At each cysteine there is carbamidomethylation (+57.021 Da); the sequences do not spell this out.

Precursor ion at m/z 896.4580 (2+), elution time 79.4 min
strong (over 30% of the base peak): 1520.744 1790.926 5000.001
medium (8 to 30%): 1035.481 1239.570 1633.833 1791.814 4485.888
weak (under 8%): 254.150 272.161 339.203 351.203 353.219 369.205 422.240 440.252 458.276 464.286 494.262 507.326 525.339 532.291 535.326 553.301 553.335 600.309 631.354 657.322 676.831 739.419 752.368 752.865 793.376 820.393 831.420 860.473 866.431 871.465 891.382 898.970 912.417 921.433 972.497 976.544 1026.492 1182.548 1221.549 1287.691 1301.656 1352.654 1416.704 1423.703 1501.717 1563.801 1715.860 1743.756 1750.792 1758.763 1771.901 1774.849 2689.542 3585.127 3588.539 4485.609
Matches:
1. ASLPALGFNTYYFEAK (confidence 99%)
Intensity explained: 52%
Backbone bonds with an ion: 11 of 15
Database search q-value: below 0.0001
Observed mass: 1790.901 Da
Order taken from the database: A1-S2, F13-K16
What each peak is:
ion	m/z
y4	494.262
y5	657.322
y6	820.393
y7	921.433
y8	1035.481
y9	1182.548
y10	1239.570
y11	1352.654
y11++	676.831
y12	1423.703
y13	1520.744
y14	1633.833
b3	272.161
b5	440.252
b6	553.335
b9	871.465
y10-H2O	1221.549
y13-NH3++	752.368
b3-H2O	254.150
b4-H2O	351.203
b5-H2O	422.240
b6-H2O	535.326
b8-H2O	739.419
a6	525.339
int PALG	339.203

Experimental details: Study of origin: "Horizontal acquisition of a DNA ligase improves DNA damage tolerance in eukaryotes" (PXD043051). The specimen is from Adineta vaga. Enzyme used for proteolysis: trypsin. Recorded on timsTOF Pro.